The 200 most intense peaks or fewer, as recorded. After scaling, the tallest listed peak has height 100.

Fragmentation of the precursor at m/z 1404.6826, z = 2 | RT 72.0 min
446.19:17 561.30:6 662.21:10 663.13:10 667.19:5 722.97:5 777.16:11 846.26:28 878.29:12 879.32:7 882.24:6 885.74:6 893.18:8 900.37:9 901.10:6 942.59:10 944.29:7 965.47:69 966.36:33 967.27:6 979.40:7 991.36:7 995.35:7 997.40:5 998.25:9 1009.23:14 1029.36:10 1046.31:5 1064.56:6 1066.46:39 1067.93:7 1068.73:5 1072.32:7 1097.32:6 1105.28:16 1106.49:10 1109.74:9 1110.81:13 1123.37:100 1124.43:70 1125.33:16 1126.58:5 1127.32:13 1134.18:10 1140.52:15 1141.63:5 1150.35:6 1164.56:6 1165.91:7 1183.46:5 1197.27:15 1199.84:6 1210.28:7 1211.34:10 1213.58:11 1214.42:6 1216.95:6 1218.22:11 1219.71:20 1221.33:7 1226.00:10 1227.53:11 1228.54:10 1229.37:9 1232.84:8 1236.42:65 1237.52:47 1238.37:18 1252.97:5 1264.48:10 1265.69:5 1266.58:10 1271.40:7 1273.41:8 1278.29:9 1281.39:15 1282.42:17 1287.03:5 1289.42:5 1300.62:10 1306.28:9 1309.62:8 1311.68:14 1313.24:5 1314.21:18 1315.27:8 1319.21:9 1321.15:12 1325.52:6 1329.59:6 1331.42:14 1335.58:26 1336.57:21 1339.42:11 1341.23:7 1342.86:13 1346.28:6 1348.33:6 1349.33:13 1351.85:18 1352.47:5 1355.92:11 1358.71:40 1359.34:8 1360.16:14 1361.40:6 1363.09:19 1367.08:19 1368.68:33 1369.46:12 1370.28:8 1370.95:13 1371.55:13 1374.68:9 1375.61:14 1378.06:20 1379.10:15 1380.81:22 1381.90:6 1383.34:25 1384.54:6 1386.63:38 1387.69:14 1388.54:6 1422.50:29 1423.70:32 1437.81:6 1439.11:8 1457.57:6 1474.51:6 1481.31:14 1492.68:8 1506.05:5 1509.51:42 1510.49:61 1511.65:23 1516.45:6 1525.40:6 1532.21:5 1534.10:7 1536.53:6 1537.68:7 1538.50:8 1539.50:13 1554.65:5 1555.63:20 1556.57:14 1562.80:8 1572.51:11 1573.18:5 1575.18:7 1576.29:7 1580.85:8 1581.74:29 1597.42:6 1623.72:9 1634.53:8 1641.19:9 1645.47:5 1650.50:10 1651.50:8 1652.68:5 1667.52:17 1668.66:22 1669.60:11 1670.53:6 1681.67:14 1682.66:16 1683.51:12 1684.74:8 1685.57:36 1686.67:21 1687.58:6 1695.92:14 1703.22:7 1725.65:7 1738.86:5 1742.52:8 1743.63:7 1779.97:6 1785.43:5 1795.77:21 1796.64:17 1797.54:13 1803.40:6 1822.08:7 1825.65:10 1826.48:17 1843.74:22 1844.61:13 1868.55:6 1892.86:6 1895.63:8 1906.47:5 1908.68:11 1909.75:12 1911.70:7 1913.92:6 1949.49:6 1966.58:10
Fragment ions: 446.19 is y3; 561.30 is y4; 662.21 is y5; 777.16 is y6; 878.29 is y7; 879.32 is y7 M+1; 882.24 is b9-H2O; 900.37 is b9; 965.47 is y8; 966.36 is y8 M+1; 995.35 is b10-H2O; 1066.46 is y9; 1123.37 is y10; 1124.43 is y10 M+1; 1127.32 is b11; 1210.28 is b12-H2O; 1211.34 is b12-NH3; 1236.42 is y11; 1237.52 is y11 M+1; 1281.39 is b13-H2O; 1282.42 is b13-NH3; 1335.58 is y12; 1336.57 is y12 M+1; 1386.63 is b14; 1387.69 is b14 M+1; 1422.50 is y13; 1509.51 is y14; 1554.65 is b16-H2O; 1555.63 is b16-NH3; 1556.57 is b16-NH3 M+1; 1572.51 is b16; 1668.66 is b17-NH3; 1669.60 is b17-NH3 M+1; 1681.67 is y16; 1682.66 is y16 M+1; 1685.57 is b17; 1686.67 is b17 M+1; 1725.65 is b18-NH3; 1742.52 is b18; 1743.63 is b18 M+1; 1795.77 is y17; 1796.64 is y17 M+1; 1825.65 is b19-H2O; 1843.74 is b19; 1844.61 is b19 M+1; 1908.68 is y18; 1909.75 is y18 M+1
Proposed peptides: {"VGQAIDSNDLNTASSVLGTSTDTDWIK": "99%"}
Error: +1.6 ppm | Bonds covered: 15 of 26 | Residues the ladder does not order: V1-D9, T12-A13, W25-K27

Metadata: Proteolysis: trypsin. Fragmentation = CID. Expect fragment mass errors of up to 0.5 m/z.